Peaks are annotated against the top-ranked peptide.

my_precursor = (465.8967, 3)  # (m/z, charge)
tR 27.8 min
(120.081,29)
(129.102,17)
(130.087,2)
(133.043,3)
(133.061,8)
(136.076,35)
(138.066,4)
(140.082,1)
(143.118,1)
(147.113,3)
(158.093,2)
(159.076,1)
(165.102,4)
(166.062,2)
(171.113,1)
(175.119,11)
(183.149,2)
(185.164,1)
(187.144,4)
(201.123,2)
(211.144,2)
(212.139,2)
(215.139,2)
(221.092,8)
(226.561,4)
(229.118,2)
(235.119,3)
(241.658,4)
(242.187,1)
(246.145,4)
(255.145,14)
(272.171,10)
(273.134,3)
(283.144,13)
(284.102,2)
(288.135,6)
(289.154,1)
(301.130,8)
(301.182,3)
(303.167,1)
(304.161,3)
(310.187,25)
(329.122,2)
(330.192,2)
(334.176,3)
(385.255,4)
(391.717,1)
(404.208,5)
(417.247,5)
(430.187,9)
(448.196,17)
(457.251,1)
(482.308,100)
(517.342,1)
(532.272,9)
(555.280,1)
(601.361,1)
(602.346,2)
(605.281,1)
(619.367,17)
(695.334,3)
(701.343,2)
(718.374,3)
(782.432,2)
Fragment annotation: 175.12 = y1 | 304.16 = y2 | 417.25 = y3 | 532.27 = y4 | 695.33 = y5 | 242.19 = b2 | 701.34 = b6 | 158.09 = y1-NH3 | 555.28 = b5-NH3 | 136.08 = Y immonium
Peptide: KLSENEYDIER (99%)
PTMs: none | Elemental formula: C59H94N16O23 | Calculated monoisotopic mass: 1394.6678 Da | Error: +0.4 ppm | Matched intensity: 16% | Bond coverage: 6 of 10 | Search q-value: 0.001 | Protein match: Domain HDIG-containing protein (Ferpe_1269, H9UCV6) | Species: Fervidobacterium pennivorans

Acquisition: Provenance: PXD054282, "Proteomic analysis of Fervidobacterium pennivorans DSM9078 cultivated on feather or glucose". The specimen is from Fervidobacterium pennivorans DSM 9078. Experimental condition: strain: DSM 9078; genome: CP003260. Proteins were cut into peptides with trypsin. The experiment used Orbitrap Exploris 480 as its mass spectrometer.